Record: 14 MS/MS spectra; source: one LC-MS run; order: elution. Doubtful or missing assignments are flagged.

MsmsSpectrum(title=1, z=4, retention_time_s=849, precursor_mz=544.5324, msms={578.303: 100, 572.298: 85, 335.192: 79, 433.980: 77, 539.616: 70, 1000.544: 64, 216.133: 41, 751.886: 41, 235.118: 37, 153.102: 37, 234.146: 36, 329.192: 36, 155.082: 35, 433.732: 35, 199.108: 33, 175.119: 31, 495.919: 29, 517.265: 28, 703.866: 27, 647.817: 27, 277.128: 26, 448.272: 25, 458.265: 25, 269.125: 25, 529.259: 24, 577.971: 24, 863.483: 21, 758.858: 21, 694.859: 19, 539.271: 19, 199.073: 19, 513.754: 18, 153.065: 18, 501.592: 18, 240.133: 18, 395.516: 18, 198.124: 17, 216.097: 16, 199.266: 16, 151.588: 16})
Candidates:
#1 SKLENTPGNPHHSNTLLTSK (confidence 0.90)
Elemental formula: C92H151N29O32; Calculated monoisotopic mass: 2174.1080 Da; Mass error: -3.4 ppm; Bonds covered: 9 of 19; Species: Phaeodactylum tricornutum
Ion assignments: b5 = 572.298 | y3 = 335.192 | y9 = 1000.544 | b2 = 216.133 | y14++ = 751.886 | y2 = 234.146 | b2-NH3 = 199.108 | b12-H2O++ = 647.817 | y4 = 448.272 | b4 = 458.265 | PGN internal = 269.125 | y8 = 863.483 | y13-NH3++ = 694.859 | y14+++ = 501.592 | b2-H2O = 198.124

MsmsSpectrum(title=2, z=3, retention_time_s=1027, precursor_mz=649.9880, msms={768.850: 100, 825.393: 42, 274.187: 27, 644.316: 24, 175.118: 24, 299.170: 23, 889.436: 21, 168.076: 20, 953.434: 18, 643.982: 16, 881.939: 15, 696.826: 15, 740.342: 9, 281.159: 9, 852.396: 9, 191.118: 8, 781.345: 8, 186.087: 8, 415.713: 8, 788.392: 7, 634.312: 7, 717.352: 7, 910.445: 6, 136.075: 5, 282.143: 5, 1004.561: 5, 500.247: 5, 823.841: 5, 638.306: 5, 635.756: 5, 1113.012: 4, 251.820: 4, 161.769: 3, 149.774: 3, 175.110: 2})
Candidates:
#1 QGLIGSTTTGSDRNQQER (confidence 0.90)
Elemental formula: C76H130N28O32; Calculated monoisotopic mass: 1946.9406 Da; Mass error: +0.8 ppm; Bonds covered: 8 of 17; Species: Phaeodactylum tricornutum
Ion assignments: y14++ = 768.850 | y15++ = 825.393 | parent-NH3+++ = 644.316 | y1 = 175.118 | b3 = 299.170 | b2-H2O = 168.076 | parent-H2O+++ = 643.982 | y16++ = 881.939 | y12++ = 696.826 | y13++ = 740.342 | b3-H2O = 281.159 | b2 = 186.087 | y6++ = 415.713 | y17++ = 910.445 | b3-NH3 = 282.143

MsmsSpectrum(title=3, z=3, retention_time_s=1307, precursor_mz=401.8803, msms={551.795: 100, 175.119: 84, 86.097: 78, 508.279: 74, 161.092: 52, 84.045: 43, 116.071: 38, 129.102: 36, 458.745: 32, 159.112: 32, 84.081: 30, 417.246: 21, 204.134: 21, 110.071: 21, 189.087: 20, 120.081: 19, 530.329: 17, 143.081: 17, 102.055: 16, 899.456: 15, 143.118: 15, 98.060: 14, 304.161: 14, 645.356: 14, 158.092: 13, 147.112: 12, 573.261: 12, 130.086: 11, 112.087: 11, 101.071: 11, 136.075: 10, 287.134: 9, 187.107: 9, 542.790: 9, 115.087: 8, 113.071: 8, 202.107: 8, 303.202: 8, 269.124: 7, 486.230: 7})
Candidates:
#1 TSVDRDIIER (confidence 0.90)
Elemental formula: C49H86N16O19; Calculated monoisotopic mass: 1202.6255 Da; Mass error: -5.3 ppm; Bonds covered: 8 of 9; Species: Phaeodactylum tricornutum
Ion assignments: y9++ = 551.795 | y1 = 175.119 | Imm-L/I = 86.097 | y8++ = 508.279 | a2 = 161.092 | Imm-E-H2O = 84.045 | y7++ = 458.745 | SV-CO internal = 159.112 | y3 = 417.246 | b2 = 189.087 | y4 = 530.329 | Imm-E = 102.055 | y7-NH3 = 899.456 | y2 = 304.161 | y5 = 645.356 | y1-NH3 = 158.092 | Imm-R-NH3 = 112.087 | y2-NH3 = 287.134 | SV internal = 187.107 | y9-H2O++ = 542.790 | VDRD internal = 486.230

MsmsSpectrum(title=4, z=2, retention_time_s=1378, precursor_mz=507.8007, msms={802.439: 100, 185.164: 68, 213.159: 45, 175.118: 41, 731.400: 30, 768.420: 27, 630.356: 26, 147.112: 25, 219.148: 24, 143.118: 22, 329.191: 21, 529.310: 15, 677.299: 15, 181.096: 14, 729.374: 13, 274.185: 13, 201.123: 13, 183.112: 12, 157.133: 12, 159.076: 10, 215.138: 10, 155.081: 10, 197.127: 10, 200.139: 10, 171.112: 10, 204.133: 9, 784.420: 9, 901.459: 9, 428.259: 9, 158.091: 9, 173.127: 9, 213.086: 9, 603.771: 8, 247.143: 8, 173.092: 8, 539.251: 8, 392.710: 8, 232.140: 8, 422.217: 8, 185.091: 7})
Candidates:
#1 IVATTTVPGR (confidence 0.99)
Elemental formula: C44H79N13O14; Calculated monoisotopic mass: 1013.5869 Da; Mass error: -0.1 ppm; Bonds covered: 8 of 9; Species: Phaeodactylum tricornutum
Ion assignments: y8 = 802.439 | a2 = 185.164 | b2 = 213.159 | y1 = 175.118 | y7 = 731.400 | y6 = 630.356 | VA-CO internal = 143.118 | y3 = 329.191 | y5 = 529.310 | TV internal = 201.123 | TV-H2O internal = 183.112 | PG internal = 155.081 | VP internal = 197.127 | VA internal = 171.112 | y8-H2O = 784.420 | y4 = 428.259 | y1-NH3 = 158.091 | TV-CO internal = 173.127 | AT internal = 173.092 | y2 = 232.140

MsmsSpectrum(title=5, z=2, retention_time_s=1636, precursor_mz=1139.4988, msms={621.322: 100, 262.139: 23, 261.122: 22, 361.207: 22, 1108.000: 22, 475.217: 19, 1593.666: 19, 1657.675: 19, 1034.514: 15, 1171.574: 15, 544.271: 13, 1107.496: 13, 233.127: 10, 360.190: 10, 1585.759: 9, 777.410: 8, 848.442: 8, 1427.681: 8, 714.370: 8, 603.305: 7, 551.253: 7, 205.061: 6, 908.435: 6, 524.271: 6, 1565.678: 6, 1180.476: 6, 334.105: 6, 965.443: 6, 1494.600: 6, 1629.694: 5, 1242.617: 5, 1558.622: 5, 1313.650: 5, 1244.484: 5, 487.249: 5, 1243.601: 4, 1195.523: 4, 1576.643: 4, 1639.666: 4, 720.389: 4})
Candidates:
#1 GM[+15.9949]EETEGTNAAHGEAGVPYVDK (confidence 0.99)
Elemental formula: C94H144N26O38S; Calculated monoisotopic mass: 2276.9856 Da; Mass error: -1.1 ppm; Bonds covered: 16 of 21; Species: Phaeodactylum tricornutum
Ion assignments: y5 = 621.322 | y2 = 262.139 | PY internal = 261.122 | y3 = 361.207 | parent-CH4SO++ M+1 = 1108.000 | PYVD internal = 475.217 | b17-CH4SO = 1593.666 | b17 = 1657.675 | y10 = 1034.514 | y11 = 1171.574 | parent-CH4SO++ = 1107.496 | PY-CO internal = 233.127 | VPY internal = 360.190 | y16 = 1585.759 | y7 = 777.410 | y8 = 848.442 | y14 = 1427.681 | y5-H2O = 603.305 | b2 = 205.061 | y18++ = 908.435 | y4 = 524.271 | b3 = 334.105 | b16-CH4SO = 1494.600 | y12 = 1242.617 | b16 = 1558.622 | y13 = 1313.650 | b12 = 1244.484 | b17-H2O = 1639.666 | y6 = 720.389

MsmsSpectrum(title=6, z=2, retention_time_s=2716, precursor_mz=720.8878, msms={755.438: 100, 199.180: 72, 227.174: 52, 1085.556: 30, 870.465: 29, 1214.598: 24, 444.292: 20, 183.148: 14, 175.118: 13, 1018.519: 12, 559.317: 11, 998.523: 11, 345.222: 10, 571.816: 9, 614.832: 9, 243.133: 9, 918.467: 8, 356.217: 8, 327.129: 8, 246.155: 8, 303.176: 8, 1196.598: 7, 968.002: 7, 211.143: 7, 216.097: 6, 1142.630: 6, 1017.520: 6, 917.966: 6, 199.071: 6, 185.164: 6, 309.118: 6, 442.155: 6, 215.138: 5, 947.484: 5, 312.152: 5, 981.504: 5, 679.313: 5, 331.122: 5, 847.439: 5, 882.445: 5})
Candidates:
#1 LLESQDPVDVVAR (confidence 0.99)
Elemental formula: C62H105N17O22; Calculated monoisotopic mass: 1439.7620 Da; Mass error: -0.7 ppm; Bonds covered: 10 of 12; Species: Phaeodactylum tricornutum
Ion assignments: y7 = 755.438 | a2 = 199.180 | b2 = 227.174 | y10 = 1085.556 | y8 = 870.465 | y11 = 1214.598 | y4 = 444.292 | y1 = 175.118 | y5 = 559.317 | y9 = 998.523 | y3 = 345.222 | LE internal = 243.133 | b3 = 356.217 | y2 = 246.155 | SQ internal = 216.097 | LE-CO internal = 215.138 | DPV internal = 312.152 | y9-NH3 = 981.504 | SQD internal = 331.122 | b8 = 882.445

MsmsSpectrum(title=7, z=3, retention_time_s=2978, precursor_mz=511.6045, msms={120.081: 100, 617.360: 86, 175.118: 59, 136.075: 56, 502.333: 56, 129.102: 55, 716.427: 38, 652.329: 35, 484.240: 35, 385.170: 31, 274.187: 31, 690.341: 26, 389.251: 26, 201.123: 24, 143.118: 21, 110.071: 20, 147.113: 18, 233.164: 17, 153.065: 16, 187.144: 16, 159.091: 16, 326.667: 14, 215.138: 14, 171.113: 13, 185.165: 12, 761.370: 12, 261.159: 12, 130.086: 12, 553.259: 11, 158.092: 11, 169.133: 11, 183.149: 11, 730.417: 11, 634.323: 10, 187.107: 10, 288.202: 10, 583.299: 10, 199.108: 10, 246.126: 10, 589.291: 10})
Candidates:
#1 VPTADVSM[+15.9949]VDLTIR (confidence 0.99)
Elemental formula: C65H113N17O23S; Calculated monoisotopic mass: 1531.7916 Da; Mass error: +0.0 ppm; Bonds covered: 7 of 13; Species: Phaeodactylum tricornutum
Ion assignments: y5 = 617.360 | y1 = 175.118 | y4 = 502.333 | y6 = 716.427 | b7-H2O = 652.329 | b5 = 484.240 | PTAD internal = 385.170 | y3 = 389.251 | y1-NH3 = 158.092 | a2 = 169.133 | y2 = 288.202

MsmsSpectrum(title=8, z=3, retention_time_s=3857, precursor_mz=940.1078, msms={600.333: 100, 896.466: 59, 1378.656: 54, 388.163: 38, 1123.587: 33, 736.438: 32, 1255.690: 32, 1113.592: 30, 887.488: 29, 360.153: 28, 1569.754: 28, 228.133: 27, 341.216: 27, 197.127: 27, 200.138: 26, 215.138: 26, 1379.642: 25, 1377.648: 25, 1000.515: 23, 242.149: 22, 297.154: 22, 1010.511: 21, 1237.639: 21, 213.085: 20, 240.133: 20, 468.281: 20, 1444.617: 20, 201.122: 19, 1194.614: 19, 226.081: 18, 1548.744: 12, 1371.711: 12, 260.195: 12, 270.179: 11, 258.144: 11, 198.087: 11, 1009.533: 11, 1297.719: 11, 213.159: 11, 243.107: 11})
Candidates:
#1 QNYFITTHEDPDYANLC[+57.0215]YTILAR (confidence 0.90)
Elemental formula: C126H184N32O40S; Calculated monoisotopic mass: 2817.3068 Da; Mass error: -1.9 ppm; Bonds covered: 7 of 22; Species: Phaeodactylum tricornutum
Ion assignments: y7 = 896.466 | b3-H2O = 388.163 | y9 = 1123.587 | y6 = 736.438 | y13 = 1569.754 | b12-NH3 = 1444.617 | y10 = 1194.614 | b2-NH3 = 226.081 | y8 = 1009.533 | b2 = 243.107

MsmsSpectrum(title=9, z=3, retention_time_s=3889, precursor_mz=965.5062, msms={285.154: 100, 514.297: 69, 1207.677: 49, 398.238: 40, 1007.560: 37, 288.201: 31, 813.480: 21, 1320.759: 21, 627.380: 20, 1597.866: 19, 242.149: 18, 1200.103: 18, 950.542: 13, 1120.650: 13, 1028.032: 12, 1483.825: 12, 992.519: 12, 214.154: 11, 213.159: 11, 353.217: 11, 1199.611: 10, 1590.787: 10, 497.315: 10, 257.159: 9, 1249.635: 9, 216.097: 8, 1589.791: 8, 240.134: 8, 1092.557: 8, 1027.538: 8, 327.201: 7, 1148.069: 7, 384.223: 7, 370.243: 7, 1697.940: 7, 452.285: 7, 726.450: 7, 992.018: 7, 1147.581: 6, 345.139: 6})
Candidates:
#1 ANVLVSQEAGNDVNYISLGHSVIPELR (confidence 0.99)
Elemental formula: C126H204N36O42; Calculated monoisotopic mass: 2893.4934 Da; Mass error: +1.2 ppm; Bonds covered: 17 of 26; Species: Phaeodactylum tricornutum
Ion assignments: b3 = 285.154 | y4 = 514.297 | y11 = 1207.677 | b4 = 398.238 | y9 = 1007.560 | y2 = 288.201 | y7 = 813.480 | y12 = 1320.759 | y5 = 627.380 | y14 = 1597.866 | y22++ M+1 = 1200.103 | y8 = 950.542 | y10 = 1120.650 | y19++ M+1 = 1028.032 | y13 = 1483.825 | y18++ M+1 = 992.519 | VL internal = 213.159 | y22++ = 1199.611 | a3 = 257.159 | SQ internal = 216.097 | y19++ = 1027.538 | NVL internal = 327.201 | a4 = 370.243 | y6 = 726.450 | y18++ = 992.018 | y21-NH3++ = 1147.581 | SQE internal = 345.139

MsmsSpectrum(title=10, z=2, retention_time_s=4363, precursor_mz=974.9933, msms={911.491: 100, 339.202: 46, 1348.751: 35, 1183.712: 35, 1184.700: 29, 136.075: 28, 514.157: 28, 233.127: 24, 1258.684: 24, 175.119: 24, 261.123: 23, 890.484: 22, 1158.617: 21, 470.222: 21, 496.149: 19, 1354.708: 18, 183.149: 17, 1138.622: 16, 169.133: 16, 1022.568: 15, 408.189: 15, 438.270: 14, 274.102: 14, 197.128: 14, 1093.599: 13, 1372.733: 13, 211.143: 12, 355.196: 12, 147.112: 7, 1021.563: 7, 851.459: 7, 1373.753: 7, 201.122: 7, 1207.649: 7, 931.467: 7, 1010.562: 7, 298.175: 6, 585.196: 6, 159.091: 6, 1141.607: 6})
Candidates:
#1 TSPYFFNAGLFASGAALSK (confidence 0.60)
Ion assignments: Imm-Y = 136.075 | y1 = 147.112 | y11 = 1021.563 | y9 = 851.459

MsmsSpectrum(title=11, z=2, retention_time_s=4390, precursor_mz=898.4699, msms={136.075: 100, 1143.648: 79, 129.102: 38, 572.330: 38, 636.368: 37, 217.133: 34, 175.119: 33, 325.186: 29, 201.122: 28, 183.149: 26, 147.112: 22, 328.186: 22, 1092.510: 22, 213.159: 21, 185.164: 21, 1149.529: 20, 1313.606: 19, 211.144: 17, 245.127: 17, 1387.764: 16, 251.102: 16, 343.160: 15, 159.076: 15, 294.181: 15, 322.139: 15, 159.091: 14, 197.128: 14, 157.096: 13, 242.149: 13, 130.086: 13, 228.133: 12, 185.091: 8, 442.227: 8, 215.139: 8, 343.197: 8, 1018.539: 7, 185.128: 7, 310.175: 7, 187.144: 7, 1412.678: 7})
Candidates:
#1 TGYSPFPGNINQLLFK (confidence 0.90)
Elemental formula: C85H126N20O23; Calculated monoisotopic mass: 1794.9305 Da; Mass error: -2.9 ppm; Bonds covered: 6 of 15; Species: Phaeodactylum tricornutum
Ion assignments: Imm-Y = 136.075 | y10 = 1143.648 | y1-H2O = 129.102 | y10++ = 572.330 | y1 = 147.112 | y12 = 1387.764 | b2 = 159.076 | y2 = 294.181 | b3 = 322.139 | y1-NH3 = 130.086

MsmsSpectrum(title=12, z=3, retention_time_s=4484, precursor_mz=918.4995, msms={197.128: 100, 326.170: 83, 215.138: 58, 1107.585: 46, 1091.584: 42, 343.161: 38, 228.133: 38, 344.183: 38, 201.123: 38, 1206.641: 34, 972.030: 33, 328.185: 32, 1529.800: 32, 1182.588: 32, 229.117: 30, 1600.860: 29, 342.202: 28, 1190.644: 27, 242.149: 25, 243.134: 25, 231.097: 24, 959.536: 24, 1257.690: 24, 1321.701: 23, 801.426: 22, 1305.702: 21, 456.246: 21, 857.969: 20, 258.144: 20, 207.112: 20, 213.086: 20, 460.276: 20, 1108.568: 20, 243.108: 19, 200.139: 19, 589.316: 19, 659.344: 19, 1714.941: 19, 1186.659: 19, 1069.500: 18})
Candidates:
#1 LTELQNIDLLASNAANIEKLEALEK (confidence 0.90)
Elemental formula: C120H205N31O42; Calculated monoisotopic mass: 2752.4858 Da; Mass error: -3.3 ppm; Bonds covered: 9 of 24; Species: Phaeodactylum tricornutum
Ion assignments: b2-H2O = 197.128 | b3-H2O = 326.170 | b2 = 215.138 | NID internal = 343.161 | b3 = 344.183 | y14 = 1529.800 | y15 = 1600.860 | IDL internal = 342.202 | y8 = 959.536 | y11 = 1257.690 | NIDL internal = 456.246 | y2-H2O = 258.144 | y4 = 460.276 | y5 = 589.316 | y10 = 1186.659

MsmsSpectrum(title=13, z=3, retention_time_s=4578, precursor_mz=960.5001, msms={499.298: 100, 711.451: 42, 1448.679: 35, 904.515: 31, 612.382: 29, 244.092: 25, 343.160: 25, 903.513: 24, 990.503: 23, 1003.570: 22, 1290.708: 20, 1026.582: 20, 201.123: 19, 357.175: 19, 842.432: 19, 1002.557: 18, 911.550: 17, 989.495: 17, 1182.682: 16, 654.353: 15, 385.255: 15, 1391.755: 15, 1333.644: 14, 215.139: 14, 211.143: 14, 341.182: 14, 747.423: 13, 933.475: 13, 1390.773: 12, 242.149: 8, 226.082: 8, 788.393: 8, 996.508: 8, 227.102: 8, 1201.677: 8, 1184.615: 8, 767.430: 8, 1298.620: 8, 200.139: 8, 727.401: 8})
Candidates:
#1 VGGAGLAQIDNPESGPSFGVDSLVIPLNR (confidence 0.90)
Elemental formula: C126H203N35O42; Calculated monoisotopic mass: 2878.4825 Da; Mass error: -1.4 ppm; Bonds covered: 8 of 28; Species: Phaeodactylum tricornutum
Ion assignments: y4 = 499.298 | y6 = 711.451 | y5 = 612.382 | IDN internal = 343.160 | y19-H2O++ = 990.503 | y9 = 1026.582 | QID internal = 357.175 | y11 = 1182.682 | b8 = 654.353 | AGL internal = 242.149 | b11 = 996.508 | b9 = 767.430

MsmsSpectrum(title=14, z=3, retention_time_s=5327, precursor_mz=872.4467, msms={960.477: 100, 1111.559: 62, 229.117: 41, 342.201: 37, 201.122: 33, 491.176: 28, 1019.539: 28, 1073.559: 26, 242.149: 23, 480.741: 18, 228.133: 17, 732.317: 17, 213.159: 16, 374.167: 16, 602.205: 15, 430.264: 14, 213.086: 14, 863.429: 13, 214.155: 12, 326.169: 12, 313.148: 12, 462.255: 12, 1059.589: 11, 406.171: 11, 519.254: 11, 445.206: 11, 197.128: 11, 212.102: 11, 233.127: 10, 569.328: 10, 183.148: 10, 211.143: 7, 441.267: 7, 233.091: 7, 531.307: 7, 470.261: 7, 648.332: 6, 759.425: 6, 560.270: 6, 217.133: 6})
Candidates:
#1 DLIVQIEPDYDLQIPNTWLSDK (confidence 0.90)
Elemental formula: C119H183N27O39; Calculated monoisotopic mass: 2614.3166 Da; Mass error: +0.6 ppm; Bonds covered: 9 of 21; Species: Phaeodactylum tricornutum
Ion assignments: y8 = 960.477 | b2 = 229.117 | b3 = 342.201 | a2 = 201.122 | PDYD internal = 491.176 | y9 = 1073.559 | QI internal = 242.149 | y8++ = 480.741 | VQ internal = 228.133 | PDYDLQ internal = 732.317 | IV internal = 213.159 | PD internal = 213.086 | y7 = 863.429 | QI-CO internal = 214.155 | PNT internal = 313.148 | y4 = 462.255 | PN internal = 212.102 | b5 = 569.328 | IP-CO internal = 183.148 | IP internal = 211.143 | b4 = 441.267 | VQIE internal = 470.261 | y5 = 648.332

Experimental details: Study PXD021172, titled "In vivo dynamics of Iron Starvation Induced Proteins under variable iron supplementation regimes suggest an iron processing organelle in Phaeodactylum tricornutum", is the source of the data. Sample organism: Phaeodactylum tricornutum. Sample details: material: cells. Proteolytic enzyme: trypsin. The instrument used was Q Exactive Plus.